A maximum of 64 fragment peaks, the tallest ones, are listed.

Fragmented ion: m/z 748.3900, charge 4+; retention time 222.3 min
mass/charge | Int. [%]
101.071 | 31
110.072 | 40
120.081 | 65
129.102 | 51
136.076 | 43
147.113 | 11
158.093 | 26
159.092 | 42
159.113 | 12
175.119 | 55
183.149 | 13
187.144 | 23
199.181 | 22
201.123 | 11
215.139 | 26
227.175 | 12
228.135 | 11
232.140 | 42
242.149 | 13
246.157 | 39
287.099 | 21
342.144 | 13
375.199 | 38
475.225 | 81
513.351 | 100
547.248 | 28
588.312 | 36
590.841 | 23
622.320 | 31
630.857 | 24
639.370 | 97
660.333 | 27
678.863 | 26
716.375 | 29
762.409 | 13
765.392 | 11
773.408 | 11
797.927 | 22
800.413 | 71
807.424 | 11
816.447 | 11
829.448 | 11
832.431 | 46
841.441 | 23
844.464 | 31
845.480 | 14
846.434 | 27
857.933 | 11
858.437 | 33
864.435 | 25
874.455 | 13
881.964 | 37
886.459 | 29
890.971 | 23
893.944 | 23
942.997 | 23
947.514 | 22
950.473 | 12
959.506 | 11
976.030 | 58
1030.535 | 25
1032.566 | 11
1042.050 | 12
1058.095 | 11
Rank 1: EALGHWLGLLNADGWIGREQILGDEAR at M+1
Conf.: 0.90
Also possible: none in contention
Matched intensity: 36%; Protein match: Mannosyl-oligosaccharide glucosidase (MOGS, Q13724); Protein positions: 469-495
Assigned peaks: 101.07 = imm(Q) | 110.07 = imm(H) | 158.09 = y1-NH3 | 159.09 = imm(W) | 175.12 = y1 | 242.15 = ALG internal | 246.16 = y2 | 375.20 = y3 | 547.25 = y5 | 622.32 = y11++ | 660.33 = y6 | 678.86 = y12++ | 773.41 = y7 | 800.41 = y14++ | 807.42 = b7 | 846.43 = b8-H2O | 857.93 = y15++ | 858.44 = y15++ isotope | 864.44 = b8 | 893.94 = b17-NH3++ | 950.47 = y17++ | 959.51 = b9-H2O | 1030.54 = y9

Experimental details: Sampled organism(s): Homo sapiens. Peptides were generated by digestion with trypsin. Fragmentation used: HCD.